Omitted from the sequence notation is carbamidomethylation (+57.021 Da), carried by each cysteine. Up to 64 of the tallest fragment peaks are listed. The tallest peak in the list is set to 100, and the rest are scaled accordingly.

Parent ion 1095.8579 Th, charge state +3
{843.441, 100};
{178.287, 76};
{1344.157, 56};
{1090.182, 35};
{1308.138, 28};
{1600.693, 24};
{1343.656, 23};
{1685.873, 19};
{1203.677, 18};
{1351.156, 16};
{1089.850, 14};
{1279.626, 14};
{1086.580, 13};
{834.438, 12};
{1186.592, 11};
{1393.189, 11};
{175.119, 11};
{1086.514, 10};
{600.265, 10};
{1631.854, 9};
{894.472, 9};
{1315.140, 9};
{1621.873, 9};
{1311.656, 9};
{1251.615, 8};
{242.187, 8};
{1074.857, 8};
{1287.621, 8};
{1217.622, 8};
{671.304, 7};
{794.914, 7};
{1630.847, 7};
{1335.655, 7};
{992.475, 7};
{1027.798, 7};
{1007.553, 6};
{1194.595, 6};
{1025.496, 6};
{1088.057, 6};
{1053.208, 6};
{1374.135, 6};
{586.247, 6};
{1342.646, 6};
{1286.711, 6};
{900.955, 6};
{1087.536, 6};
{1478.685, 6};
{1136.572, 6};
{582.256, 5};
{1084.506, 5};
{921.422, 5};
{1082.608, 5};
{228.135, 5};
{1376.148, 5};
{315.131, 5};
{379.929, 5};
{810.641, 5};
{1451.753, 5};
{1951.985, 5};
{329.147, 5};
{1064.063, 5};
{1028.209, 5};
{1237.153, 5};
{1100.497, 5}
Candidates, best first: unidentified
Precursor neutral mass: 3284.552 Da

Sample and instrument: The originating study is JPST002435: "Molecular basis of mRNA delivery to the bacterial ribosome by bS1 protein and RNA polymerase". Sample organism: Escherichia coli. The study examines how the 30S ribosomal subunit is recruited to mRNAs by ribosomal protein bS1 and RNA polymerase, combining cryo-EM, single-molecule fluorescence and whole-cell cross-linking mass spectrometry. These runs are peptide size-exclusion fractions of one cross-linked E. coli sample enriched by RNA polymerase (RpoB) pull-down, each injected once or twice. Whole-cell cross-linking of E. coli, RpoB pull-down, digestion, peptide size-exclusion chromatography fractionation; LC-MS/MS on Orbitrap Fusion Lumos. Experimental condition: fraction: peptide SEC fraction 7. Proteins were proteolysed with trypsin. Precursors were fragmented using HCD; instrument: Orbitrap Fusion Lumos.